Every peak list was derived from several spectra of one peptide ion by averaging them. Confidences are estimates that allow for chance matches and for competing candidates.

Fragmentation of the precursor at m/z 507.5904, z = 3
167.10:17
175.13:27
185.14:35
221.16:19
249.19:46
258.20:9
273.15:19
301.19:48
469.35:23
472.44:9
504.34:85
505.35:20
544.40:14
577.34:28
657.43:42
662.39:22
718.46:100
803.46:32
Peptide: LYHM(ox)EITLGHYK
How sure: 0.60
Fragment ions: 249.19 a2, 504.34 y4, 505.35 y4 iso1, 662.39 a5, 718.46 y6, 803.46 b6

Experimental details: Species of origin: Zea mays. Fragmentation: HCD. Low-resolution MS/MS; allow 0.5 m/z on fragment masses.